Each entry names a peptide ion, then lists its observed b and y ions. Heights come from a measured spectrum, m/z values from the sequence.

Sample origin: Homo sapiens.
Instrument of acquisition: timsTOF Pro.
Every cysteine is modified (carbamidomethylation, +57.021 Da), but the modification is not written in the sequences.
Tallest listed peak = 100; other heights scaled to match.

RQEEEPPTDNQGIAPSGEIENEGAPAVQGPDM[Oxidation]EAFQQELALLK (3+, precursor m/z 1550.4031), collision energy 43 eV
373.281 | 65 (y3);
557.402 | 52 (y5);
672.295 | 91 (b5);
917.456 | 94 (y16^2);
1179.586 | 100 (y22^2);
1324.576 | 56 (b11);
1551.772 | 83 (y13)

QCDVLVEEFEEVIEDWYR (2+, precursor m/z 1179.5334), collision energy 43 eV
289.096 | 37 (b2);
338.182 | 97 (y2);
404.123 | 85 (b3);
503.192 | 100 (b4);
524.262 | 86 (y3);
616.276 | 60 (b5);
639.289 | 33 (y4);
715.344 | 51 (b6);
768.331 | 31 (y5);
844.387 | 29 (b7);
881.415 | 46 (y6);
973.430 | 43 (b8);
980.484 | 32 (y7);
1120.498 | 29 (b9);
1238.569 | 53 (y9);
1514.680 | 32 (y11)

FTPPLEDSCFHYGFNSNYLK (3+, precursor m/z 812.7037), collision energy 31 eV
249.123 | 85 (b2);
624.335 | 71 (y5);
738.378 | 61 (y6);
818.864 | 96 (y13^2);
940.899 | 52 (y15^2);
942.468 | 71 (y8);
1045.967 | 20 (y17^2);
1094.494 | 100 (y18^2);
1105.531 | 89 (y9)

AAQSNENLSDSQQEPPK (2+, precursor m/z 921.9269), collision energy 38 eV
271.140 | 51 (b3);
341.218 | 100 (y3);
358.172 | 62 (b4);
470.261 | 62 (y4);
598.320 | 26 (y5);
601.258 | 65 (b6);
715.301 | 26 (b7);
726.378 | 42 (y6);
813.410 | 42 (y7);
915.417 | 73 (b9);
928.437 | 65 (y8);
1015.469 | 42 (y9);
1128.553 | 59 (y10);
1242.596 | 12 (y11);
1245.534 | 62 (b12);
1371.639 | 33 (y12);
1502.635 | 47 (b14)

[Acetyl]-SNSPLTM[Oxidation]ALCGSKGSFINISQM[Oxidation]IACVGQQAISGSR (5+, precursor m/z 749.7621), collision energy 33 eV
590.326 | 93 (y6);
747.364 | 39 (y14^2);
775.353 | 18 (b15^2);
789.345 | 100 (b7);
811.393 | 85 (y15^2);
905.429 | 59 (b17^2);
968.472 | 43 (y18^2);
973.466 | 57 (b9);
1018.993 | 30 (b19^2);
1098.549 | 19 (y20^2);
1133.497 | 18 (b10)

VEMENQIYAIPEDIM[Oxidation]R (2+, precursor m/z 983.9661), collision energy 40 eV
360.159 | 37 (b3);
489.201 | 64 (b4);
603.244 | 100 (b5);
731.303 | 45 (b6);
776.361 | 97 (y6);
844.387 | 42 (b7);
889.445 | 79 (y7);
960.482 | 40 (y8);
1007.450 | 53 (b8);
1078.487 | 60 (b9);
1123.545 | 81 (y9);
1191.571 | 52 (b10)